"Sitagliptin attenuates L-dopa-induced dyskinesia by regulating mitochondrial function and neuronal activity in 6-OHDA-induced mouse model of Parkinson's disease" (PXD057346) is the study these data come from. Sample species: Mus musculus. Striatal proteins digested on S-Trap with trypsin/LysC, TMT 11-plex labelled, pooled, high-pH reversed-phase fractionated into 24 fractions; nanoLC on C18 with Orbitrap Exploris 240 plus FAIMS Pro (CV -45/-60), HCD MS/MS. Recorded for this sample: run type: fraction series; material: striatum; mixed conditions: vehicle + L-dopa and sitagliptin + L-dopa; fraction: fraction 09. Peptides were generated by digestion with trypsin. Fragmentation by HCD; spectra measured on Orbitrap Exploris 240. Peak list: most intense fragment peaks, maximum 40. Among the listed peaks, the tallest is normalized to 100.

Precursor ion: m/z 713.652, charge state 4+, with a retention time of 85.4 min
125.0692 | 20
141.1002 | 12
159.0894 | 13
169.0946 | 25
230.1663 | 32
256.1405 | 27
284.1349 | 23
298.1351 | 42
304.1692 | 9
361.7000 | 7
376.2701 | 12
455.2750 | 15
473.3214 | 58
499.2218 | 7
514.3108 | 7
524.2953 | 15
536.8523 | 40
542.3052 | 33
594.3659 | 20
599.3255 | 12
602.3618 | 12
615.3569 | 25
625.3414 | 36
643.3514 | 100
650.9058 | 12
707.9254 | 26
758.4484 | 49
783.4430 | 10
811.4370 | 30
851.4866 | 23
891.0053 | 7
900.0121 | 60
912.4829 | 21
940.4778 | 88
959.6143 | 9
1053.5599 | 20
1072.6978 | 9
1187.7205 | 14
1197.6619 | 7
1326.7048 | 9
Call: [+229.1629]-GPASTPAELPWTNIDLK[+229.1629]EPK[+229.1629]
ID confidence: 0.99
PTMs: a TMT 6/10/11-plex tag on the N-terminus, a TMT 6/10/11-plex tag on K17 and a TMT 6/10/11-plex tag on K20; Chemical formula: C122[13C]12H214N27[15N]3O37; Share of listed intensity explained: 94%; From protein: Tectonin beta-propeller repeat-containing protein 1 (Tecpr1, Q80VP0); Residues: 482-501; Organism: Mus musculus
Explained peaks: y(1) 376.2701; y(2) 473.3214; y(3) 602.3618; y(4) 959.6143; y(5) 1072.6978; y(5)++ 536.8523; y(6) 1187.7205; y(6)++ 594.3659; y(7)++ 650.9058; y(8)++ 707.9254; y(9)++ 758.4484; y(10)++ 851.4866; y(11)++ 900.0121; b(3) 455.2750; b(4) 542.3052; b(5) 643.3514; b(7) 811.4370; b(8) 940.4778; b(9) 1053.5599; y(11)-H2O++ 891.0053; b(4)-H2O 524.2953; b(5)-H2O 625.3414; a(4) 514.3108; a(5) 615.3569; a(7) 783.4430; a(8) 912.4829; int PA-CO 141.1002; int PA 169.0946; int PW-CO 256.1405; int PW 284.1349; int PAE 298.1351; int PWTN 499.2218; imm. W 159.0894; whole tag 230.1663